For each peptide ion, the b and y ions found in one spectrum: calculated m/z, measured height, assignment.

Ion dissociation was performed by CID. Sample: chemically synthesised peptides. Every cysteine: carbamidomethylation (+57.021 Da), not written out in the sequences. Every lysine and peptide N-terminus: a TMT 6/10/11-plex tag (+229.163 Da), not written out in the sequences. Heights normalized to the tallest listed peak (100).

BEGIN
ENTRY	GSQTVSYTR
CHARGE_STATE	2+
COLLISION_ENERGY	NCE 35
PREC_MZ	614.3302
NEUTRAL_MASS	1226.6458
        mz    rel_int Annotation
--------------------------------
   702.398        100         b5
   603.330         75         b4
   789.430         75         b6
  1053.541         64         b8
   952.494         51         b7
   502.282         40         b3
   526.262         36         y4
   726.378         30         y6
   941.469         22         y8
   854.437         17         y7
   625.330         15         y5
   374.224         14         b2
   287.192         13         b1
   439.230          9         y3
   175.119          8         y1
   276.167          8         y2
   363.693          1       y6++
   471.238          1       y8++
END

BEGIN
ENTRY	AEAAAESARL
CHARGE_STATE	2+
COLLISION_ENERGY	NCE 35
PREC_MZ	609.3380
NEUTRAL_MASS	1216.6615
        mz    rel_int Annotation
--------------------------------
   772.404        100         b6
   543.791         86       b9++
   446.272         70         y4
   643.361         43         b5
   430.250         42         b2
   572.324         42         b4
   788.426         42         y8
   917.469         27         y9
   501.287         21         b3
   859.436         19         b7
   717.389         17         y7
   301.207         13         b1
   930.473         13         b8
   646.352         11         y6
   575.315          4         y5
   359.240          3         y3
   288.203          2         y2
END

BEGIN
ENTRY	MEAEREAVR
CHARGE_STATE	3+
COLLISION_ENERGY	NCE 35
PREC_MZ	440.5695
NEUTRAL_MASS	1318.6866
        mz    rel_int Annotation
--------------------------------
   415.728        100       y7++
   573.295         71       b8++
   315.688         68       y5++
   490.253         67         b2
   523.761         56       b7++
   175.119         53         y1
   474.267         43         y4
   423.721         32       b5++
   690.333         30         b4
   561.290         27         b3
   345.224         26         y3
   488.242         22       b6++
   361.211         15         b1
   480.249          9       y8++
   380.209          8       y6++
   630.368          7         y5
   274.187          6         y2
END

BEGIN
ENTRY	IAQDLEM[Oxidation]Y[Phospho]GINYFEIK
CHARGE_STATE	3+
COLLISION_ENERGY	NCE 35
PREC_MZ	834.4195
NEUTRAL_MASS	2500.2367
        mz    rel_int Annotation
--------------------------------
   376.276        100         y1
   801.877         81      y10++
   765.471         71         y4
   489.360         59         y2
   618.402         46         y3
  1042.577         46         y6
   770.461         44         b5
   928.534         29         y5
   728.360         24       y9++
   899.504         24         b6
  1459.674         20        b10
   343.254         15         b1
   657.377         15         b4
  1046.539         15         b7
   521.792         12       y6++
   578.334         10       y7++
  1044.484         10      y14++
  1155.661         10         y7
  1346.590         10         b9
   866.399          7      y11++
   922.941          7      y12++
  1289.569          7         b8
  1573.717          7        b11
   464.771          5       y5++
   542.350          5         b3
   606.845          5       y8++
   980.454          5      y13++
  1080.002          5      y15++
   414.291          2         b2
  1212.683          2         y8
END

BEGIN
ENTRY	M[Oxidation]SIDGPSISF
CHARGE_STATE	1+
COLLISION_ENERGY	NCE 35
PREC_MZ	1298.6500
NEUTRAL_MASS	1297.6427
        mz    rel_int Annotation
--------------------------------
   692.349        100         b4
  1046.539         42         b8
  1133.571         30         b9
   933.455         12         b7
   749.370          9         b5
   577.322          8         b3
   922.452          6         y9
   464.238          3         b2
   377.206          1         b1
   607.309          1         y6
   846.423          1         b6
END

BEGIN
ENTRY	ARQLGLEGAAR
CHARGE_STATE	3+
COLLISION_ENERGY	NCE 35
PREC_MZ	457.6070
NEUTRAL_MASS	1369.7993
        mz    rel_int Annotation
--------------------------------
   563.333        100       b9++
   598.851         81      b10++
   374.215         48         y4
   527.814         36       b8++
   503.257         34         y5
   499.303         29       b7++
   673.363         27         y7
   229.158         19       b2++
   175.119         17         y1
   434.782         13       b6++
   616.341         12         y6
   378.240          9       b5++
   293.187          8       b3++
   786.447          8         y8
   585.367          6         b3
   914.505          5         y9
   301.207          4         b1
   349.729          4       b4++
   246.156          3         y2
   317.193          3         y3
   535.807          3      y10++
   755.473          2         b5
   393.727          1       y8++
   868.557          1         b6
  1054.621          1         b8
END

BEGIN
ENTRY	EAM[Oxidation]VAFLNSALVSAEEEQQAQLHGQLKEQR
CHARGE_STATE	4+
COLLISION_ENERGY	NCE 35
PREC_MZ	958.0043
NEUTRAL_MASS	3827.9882
        mz    rel_int Annotation
--------------------------------
  1169.601        100      y18++
  1219.135         68      y19++
  1126.085         42      y17++
  1275.677         33      y20++
   894.459         28         b6
   747.391         25         b5
  1311.196         15      y21++
  1007.543         14         b7
   768.944         13      y11++
  1090.567         13      y16++
   897.003         11      y13++
   813.093         10     y19+++
  1176.280         10     b28+++
  1354.712         10      y22++
  1411.733         10      y23++
  1026.045          9      y15++
   544.325          7       y7++
   612.854          7       y8++
   676.354          7         b4
   669.396          6       y9++
   780.070          6     y18+++
   577.285          5         b3
   733.425          5      y10++
   832.973          5      y12++
  1279.655          5        b10
  1392.740          5        b11
   684.366          4     y15+++
   850.787          4     y20+++
   903.477          4     y22+++
  1121.586          4         b8
  1224.701          4         y8
  1371.684          4      b23++
  1491.808          4        b12
   641.352          3     y14+++
   874.466          3     y21+++
  1087.642          3         y7
  1468.275          3      y24++
   303.178          2         y2
   512.965          2     y11+++
   515.814          2       y6++
   751.059          2     y17+++
   789.478          2         y4
   902.562          2         y5
   941.491          2     y23+++
   961.524          2      y14++
   979.186          2     y24+++
  1028.209          2     y25+++
  1133.922          2     y28+++
  1157.601          2     y29+++
  1208.618          2         b9
  1541.810          2      y25++
   446.600          1      y9+++
   451.785          1       y5++
   727.380          1     y16+++
  1133.266          1     b27+++
END